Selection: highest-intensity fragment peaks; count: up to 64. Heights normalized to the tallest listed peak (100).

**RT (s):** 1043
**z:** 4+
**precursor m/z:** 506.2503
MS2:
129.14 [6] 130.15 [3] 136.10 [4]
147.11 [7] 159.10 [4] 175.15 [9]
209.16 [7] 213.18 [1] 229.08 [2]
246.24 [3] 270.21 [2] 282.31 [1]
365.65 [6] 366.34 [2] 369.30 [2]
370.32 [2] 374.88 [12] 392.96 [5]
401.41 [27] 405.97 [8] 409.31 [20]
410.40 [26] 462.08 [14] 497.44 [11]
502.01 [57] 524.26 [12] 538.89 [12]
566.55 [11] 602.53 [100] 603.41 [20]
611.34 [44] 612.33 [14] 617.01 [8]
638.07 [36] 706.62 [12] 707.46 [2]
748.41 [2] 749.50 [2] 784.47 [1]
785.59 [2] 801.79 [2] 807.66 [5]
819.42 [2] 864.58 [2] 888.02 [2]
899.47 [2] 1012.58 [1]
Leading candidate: SSLDYRRLPDAHSDYAR (99%)
Chemical formula: C86H132N28O29 | Share of listed intensity explained: 70% | Backbone bonds with an ion: 6 of 16 | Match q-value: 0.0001 | Measured neutral mass: 2020.972 Da
Peaks accounted for: 136.10 is Y immonium; 147.11 is a2; 175.15 is y1 or b2; 246.24 is y2; 374.88 is y6++; 409.31 is y3; 410.40 is y7++; 502.01 is parent-H2O++++; 524.26 is y4; 538.89 is b14+++; 602.53 is b10++; 611.34 is y5; 612.33 is y5 isotope; 638.07 is b11++; 706.62 is b12++; 748.41 is y6; 807.66 is b14++; 819.42 is y7

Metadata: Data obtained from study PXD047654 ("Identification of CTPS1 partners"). Biological source: Homo sapiens. Sample details: strain: HEK293T; material: cells; extract: GFP-Trap immunoprecipitate, on-bead tryptic digest. Digestion of the proteins employed trypsin. The instrument was Orbitrap Fusion, and the fragmentation method was HCD. Fragment tolerance: 0.5 m/z.